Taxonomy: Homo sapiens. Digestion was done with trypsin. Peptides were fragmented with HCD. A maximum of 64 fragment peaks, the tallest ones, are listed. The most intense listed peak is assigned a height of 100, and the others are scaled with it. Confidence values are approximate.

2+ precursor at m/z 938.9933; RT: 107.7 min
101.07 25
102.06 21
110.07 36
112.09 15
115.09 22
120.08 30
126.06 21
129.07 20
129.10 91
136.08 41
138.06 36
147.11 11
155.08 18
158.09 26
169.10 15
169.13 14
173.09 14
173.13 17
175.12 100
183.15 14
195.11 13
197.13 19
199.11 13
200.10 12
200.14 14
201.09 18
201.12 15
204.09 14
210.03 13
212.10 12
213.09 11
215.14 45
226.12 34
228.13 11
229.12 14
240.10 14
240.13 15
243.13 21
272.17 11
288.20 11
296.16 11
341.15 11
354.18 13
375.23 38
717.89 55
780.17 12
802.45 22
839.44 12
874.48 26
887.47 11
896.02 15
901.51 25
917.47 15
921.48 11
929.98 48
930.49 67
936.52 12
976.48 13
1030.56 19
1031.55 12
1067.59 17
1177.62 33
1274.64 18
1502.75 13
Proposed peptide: EIAETRFEVAQVESLR [99%]
Modified residues: none
Formula: C81H133N23O28
Precursor error: +1.6 ppm
Protein match: Nucleoprotein TPR (TPR, P12270)
Observed mass: 1875.972 Da
Stretches of unproven order: A3-E4, T5-R6, A10-Q11, V12-E13
Interpreted peaks: immonium Q = 101.07 | a(1) = 102.06 | immonium R-17 = 112.09 | immonium F = 120.08 | y(1)-17 = 158.09 | internal-AE-28 = 173.09 | internal-SL-28 = 173.13 | y(1) = 175.12 | internal-AQ = 200.10 | internal-QV-28 = 200.14 | internal-AE = 201.09 | internal-SL = 201.12 | a(2) = 215.14 | internal-QV = 228.13 | internal-EV = 229.12 | b(2) = 243.13 | y(2) = 288.20 | b(3)-18 = 296.16 | y(3) = 375.23 | y(12)(2+) = 717.89 | y(7) = 802.45 | y(15)(2+) = 874.48 | y(8) = 901.51 | precursor-18(2+) = 929.98 | precursor-17(2+) = 930.49 | b(8) = 976.48 | y(9) = 1030.56 | y(10) = 1177.62 | b(11) = 1274.64 | b(13) = 1502.75